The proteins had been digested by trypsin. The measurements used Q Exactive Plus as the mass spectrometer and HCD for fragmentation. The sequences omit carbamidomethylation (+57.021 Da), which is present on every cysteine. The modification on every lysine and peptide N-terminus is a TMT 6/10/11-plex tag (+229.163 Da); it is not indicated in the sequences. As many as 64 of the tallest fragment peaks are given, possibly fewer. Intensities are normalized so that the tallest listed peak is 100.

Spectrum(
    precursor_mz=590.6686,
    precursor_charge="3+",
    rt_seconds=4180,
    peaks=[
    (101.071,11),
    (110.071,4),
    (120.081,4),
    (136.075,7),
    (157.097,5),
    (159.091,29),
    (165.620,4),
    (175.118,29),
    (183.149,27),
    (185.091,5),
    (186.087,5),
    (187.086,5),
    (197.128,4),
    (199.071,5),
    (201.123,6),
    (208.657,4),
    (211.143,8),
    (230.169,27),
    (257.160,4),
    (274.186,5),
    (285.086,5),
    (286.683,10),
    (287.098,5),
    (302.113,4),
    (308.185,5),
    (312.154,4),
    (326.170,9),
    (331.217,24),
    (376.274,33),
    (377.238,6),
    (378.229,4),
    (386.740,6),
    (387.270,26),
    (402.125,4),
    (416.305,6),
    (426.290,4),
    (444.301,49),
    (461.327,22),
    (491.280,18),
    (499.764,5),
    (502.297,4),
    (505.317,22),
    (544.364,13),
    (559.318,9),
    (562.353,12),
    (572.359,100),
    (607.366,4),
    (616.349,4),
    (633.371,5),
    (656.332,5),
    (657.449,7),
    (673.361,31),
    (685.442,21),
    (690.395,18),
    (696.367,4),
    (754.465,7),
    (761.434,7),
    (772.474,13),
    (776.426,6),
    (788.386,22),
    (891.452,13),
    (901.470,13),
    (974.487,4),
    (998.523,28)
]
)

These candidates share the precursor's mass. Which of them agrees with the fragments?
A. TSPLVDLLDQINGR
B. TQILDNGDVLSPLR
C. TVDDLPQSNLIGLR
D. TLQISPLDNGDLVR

D

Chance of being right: 0.99
Peak labels: 101.071 is Q immonium; 157.097 is internal SP-CO; 175.118 is y1; 183.149 is internal PL-CO; 185.091 is internal SP; 201.123 is internal IS; 211.143 is internal PL; 230.169 is whole tag; 257.160 is y2-NH3; 274.186 is y2; 287.098 is internal DNG; 326.170 is internal PLD; 331.217 is b1; 387.270 is y3; 402.125 is internal DNGD; 416.305 is a2; 426.290 is b2-H2O; 444.301 is b2; 499.764 is y9++; 502.297 is y4; 544.364 is a3; 559.318 is y5; 572.359 is b3; 656.332 is y6-NH3; 657.449 is a4; 673.361 is y6; 685.442 is b4; 754.465 is b5-H2O; 772.474 is b5; 788.386 is y7; 901.470 is y8; 998.523 is y9